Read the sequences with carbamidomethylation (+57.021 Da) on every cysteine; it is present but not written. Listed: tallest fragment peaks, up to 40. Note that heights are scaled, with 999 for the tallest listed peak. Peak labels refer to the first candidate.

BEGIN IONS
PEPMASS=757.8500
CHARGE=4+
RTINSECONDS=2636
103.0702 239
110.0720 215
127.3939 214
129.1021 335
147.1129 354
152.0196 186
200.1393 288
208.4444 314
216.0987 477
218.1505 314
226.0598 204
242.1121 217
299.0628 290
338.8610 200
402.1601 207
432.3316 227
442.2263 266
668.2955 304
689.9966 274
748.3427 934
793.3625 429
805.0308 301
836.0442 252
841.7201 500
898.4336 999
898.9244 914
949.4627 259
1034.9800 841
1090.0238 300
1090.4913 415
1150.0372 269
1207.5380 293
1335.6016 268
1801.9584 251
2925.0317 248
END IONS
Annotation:
  147.11 y1
  218.15 y2
  1335.60 y11
  668.30 y11++
  793.36 y13++
  898.43 y15++
  1034.98 y18++
  1150.04 y20++
  1207.54 y21++
  129.10 y1-H2O
  200.14 y2-H2O
  1090.49 y19-H2O++
  242.11 b3-H2O
  110.07 imm H
Suggested sequence: ASTNIQDTEGN[Deamidated]TPLHLACDEERVEEAK [fair, 70%]; or none of these [speculative, 30%]

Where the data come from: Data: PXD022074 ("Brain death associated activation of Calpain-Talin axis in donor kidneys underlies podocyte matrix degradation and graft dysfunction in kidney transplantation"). organism=Homo sapiens. Sample conditions: run type: fraction series; material: kidney cortex biopsy, pooled; fraction: gel slice 19. Digestion: trypsin. Run on Q Exactive HF.